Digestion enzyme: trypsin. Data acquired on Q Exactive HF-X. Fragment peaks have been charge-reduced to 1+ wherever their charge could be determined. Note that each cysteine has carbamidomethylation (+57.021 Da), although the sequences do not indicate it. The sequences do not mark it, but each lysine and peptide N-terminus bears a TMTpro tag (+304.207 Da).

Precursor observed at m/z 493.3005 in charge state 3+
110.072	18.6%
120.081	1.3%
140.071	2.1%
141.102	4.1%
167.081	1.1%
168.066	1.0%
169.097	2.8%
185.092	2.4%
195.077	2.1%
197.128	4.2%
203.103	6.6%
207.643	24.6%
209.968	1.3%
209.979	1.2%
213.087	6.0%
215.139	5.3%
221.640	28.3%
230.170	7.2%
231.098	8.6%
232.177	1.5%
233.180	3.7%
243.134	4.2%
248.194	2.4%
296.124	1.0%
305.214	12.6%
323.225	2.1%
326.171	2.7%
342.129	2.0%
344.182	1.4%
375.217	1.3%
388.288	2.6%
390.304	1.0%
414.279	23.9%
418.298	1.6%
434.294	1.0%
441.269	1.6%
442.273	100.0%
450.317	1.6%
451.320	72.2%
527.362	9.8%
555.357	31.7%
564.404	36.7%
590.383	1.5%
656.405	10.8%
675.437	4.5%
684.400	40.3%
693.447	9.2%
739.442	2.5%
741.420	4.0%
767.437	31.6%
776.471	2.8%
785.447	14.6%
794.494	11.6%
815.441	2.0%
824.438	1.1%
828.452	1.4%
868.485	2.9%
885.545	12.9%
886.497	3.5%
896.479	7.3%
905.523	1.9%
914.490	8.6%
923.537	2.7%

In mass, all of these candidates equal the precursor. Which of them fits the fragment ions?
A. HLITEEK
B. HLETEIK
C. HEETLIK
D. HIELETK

The answer is B.

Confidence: 99%
Assignments: 110.072 = immonium H; 203.103 = ET-CO internal; 213.087 = ET-H2O internal; 215.139 = LE-CO internal; 221.640 = b1++; 231.098 = ET internal; 243.134 = LE internal; 305.214 = whole tag; 326.171 = LET-H2O internal; 344.182 = LET internal; 414.279 = a1; 434.294 = y1-NH3; 442.273 = b1; 451.320 = y1; 527.362 = a2; 555.357 = b2; 564.404 = y2; 656.405 = a3; 675.437 = y3-H2O; 684.400 = b3; 693.447 = y3; 739.442 = prec++; 767.437 = b4-H2O; 785.447 = b4; 794.494 = y4; 886.497 = a5; 896.479 = b5-H2O; 905.523 = y5-H2O; 914.490 = b5; 923.537 = y5